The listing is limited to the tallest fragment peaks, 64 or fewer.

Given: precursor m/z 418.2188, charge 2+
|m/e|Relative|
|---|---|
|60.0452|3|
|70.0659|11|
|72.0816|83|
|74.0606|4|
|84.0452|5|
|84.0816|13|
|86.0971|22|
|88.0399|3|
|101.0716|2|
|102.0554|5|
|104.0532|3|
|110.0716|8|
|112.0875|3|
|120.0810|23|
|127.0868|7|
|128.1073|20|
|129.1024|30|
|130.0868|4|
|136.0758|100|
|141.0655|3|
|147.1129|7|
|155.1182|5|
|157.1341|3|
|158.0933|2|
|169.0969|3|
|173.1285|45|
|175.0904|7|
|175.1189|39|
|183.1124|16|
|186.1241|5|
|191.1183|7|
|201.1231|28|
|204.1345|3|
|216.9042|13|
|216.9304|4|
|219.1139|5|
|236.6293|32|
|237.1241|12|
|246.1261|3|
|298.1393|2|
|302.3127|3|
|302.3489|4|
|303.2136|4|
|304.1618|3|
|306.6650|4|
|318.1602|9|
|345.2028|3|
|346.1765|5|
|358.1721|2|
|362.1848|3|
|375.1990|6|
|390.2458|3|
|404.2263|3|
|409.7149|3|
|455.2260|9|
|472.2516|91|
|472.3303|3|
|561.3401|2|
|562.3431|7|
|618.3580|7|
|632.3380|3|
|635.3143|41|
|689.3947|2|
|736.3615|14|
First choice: VTYPAER (99%)
Calculated mass: 834.4236 Da; Intensity explained: 68%; Neutral mass: 834.423 Da; Order not fixed by the main ion series: none
Peaks accounted for: 70.0659 Imm-P, 72.0816 Imm-V, 74.0606 Imm-T, 84.0452 Imm-E-H2O, 102.0554 Imm-E, 112.0875 Imm-R-NH3, 136.0758 Imm-Y, 158.0933 y1-NH3, 169.0969 int(PA), 173.1285 a2, 175.1189 y1, 183.1124 b2-H2O, 201.1231 b2, 236.6293 y4²⁺, 298.1393 int(PAE), 304.1618 y2, 318.1602 y5²⁺, 346.1765 b3-H2O, 358.1721 y3-NH3, 375.1990 y3, 455.2260 y4-NH3, 472.2516 y4, 635.3143 y5, 736.3615 y6

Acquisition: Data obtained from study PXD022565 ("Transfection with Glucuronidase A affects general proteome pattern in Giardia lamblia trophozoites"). In terms of species, the sample is from Giardia duodenalis assemblage B. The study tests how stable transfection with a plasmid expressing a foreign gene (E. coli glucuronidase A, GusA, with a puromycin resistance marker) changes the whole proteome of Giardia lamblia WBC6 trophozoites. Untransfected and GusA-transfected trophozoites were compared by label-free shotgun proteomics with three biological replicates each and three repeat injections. Conditions of this sample: strain: WBC6; material: trophozoites; genotype: wild type (untransfected); medium: modified TYI-S-33. Digestion of the proteins employed trypsin. Recorded with HCD fragmentation (instrument: Q Exactive HF).